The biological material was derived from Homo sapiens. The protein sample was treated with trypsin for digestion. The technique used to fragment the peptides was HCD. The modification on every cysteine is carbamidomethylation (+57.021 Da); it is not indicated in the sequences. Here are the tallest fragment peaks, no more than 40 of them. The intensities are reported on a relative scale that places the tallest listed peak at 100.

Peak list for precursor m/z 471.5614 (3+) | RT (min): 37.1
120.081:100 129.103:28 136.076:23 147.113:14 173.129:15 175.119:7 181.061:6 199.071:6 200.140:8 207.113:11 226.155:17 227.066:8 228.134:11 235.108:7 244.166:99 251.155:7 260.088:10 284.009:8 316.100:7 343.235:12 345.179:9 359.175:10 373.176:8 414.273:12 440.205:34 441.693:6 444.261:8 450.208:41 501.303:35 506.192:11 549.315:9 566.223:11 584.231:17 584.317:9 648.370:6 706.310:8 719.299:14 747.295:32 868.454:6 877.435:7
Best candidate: EDDGKGYFSAVPK
Conf.: 99%
Elemental formula: C63H93N15O22
Theoretical neutral mass: 1411.6620 Da
Precursor error: +0.3 ppm
Intensity explained: 62%
Bonds covered: 7 of 12
Species: Homo sapiens
Stretches of unproven order: E1-K5, G6-Y7
Peak identities: immonium F (120.081); y1-H2O (129.103); immonium Y (136.076); y1 (147.113); int. FS-CO (207.113); y2-H2O (226.155); b2-H2O (227.066); int. FS (235.108); y2 (244.166); y5^2 (251.155); y3 (343.235); y4 (414.273); y5 (501.303); b6-H2O (584.231); y6 (648.370); b7-H2O (747.295); y8 (868.454)